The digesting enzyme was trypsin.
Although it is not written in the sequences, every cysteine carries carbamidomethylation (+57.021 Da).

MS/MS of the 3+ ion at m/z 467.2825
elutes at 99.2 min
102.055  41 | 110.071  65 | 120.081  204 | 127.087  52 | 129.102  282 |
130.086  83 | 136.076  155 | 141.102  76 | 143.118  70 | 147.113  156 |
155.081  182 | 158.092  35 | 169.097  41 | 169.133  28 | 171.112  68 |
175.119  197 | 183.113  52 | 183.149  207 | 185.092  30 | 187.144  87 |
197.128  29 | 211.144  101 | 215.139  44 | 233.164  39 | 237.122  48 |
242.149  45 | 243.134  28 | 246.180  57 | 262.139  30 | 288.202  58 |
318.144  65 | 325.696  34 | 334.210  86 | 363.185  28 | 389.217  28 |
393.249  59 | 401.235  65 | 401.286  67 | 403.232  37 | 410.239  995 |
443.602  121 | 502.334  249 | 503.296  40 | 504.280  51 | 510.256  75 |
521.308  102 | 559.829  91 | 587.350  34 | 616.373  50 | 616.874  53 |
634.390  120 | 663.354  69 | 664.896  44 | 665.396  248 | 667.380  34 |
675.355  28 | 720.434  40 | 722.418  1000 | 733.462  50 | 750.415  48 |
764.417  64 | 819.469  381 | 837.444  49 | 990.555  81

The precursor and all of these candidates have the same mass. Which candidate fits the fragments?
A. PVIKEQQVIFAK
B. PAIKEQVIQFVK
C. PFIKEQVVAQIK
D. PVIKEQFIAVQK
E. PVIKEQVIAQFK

B, namely PAIKEQVIQFVK.

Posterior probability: 98%
Fragment assignments: 102.06 = imm E | 120.08 = imm F | 129.10 = y1-H2O | 130.09 = y1-NH3 | 141.10 = a2 | 147.11 = y1 | 169.10 = b2 | 197.13 = y3^2+ | 246.18 = y2 | 393.25 = y3 | 503.30 = y4-H2O | 504.28 = y4-NH3 | 521.31 = y4 | 559.83 = y9^2+ | 616.37 = y10^2+ | 616.87 = y10^2+ iso1 | 634.39 = y5 | 667.38 = b6 | 733.46 = y6 | 990.56 = y8